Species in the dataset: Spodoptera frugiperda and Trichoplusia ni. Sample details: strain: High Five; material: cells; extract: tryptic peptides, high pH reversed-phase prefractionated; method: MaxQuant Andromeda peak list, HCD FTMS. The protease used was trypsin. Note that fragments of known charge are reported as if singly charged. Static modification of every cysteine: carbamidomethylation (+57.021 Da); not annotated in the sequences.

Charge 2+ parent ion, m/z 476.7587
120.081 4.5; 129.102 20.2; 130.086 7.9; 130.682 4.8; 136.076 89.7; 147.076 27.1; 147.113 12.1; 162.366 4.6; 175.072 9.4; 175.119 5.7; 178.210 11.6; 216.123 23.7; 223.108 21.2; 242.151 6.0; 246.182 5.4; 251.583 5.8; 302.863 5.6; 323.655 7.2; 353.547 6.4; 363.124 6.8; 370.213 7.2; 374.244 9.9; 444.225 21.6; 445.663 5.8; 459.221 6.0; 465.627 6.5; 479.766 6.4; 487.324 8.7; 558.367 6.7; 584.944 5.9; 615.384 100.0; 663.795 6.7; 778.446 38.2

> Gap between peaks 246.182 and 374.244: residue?
Gap 128.062: glutamine (Q), residue mass 128.059.

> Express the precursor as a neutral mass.
951.503 Da, where the mass equals 2 times (m/z − 1.00728).

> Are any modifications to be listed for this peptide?
No.

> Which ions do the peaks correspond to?
129.102 → y1-H2O
130.086 → y1-NH3
136.076 → Y immonium
147.076 → a2
147.113 → y1
175.072 → b2
242.151 → internal-IQ
246.182 → y2
374.244 → y3
487.324 → y4
558.367 → y5
615.384 → y6
778.446 → y7

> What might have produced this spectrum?
* SSYGAIQVK (secure, 99%)

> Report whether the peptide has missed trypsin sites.
None.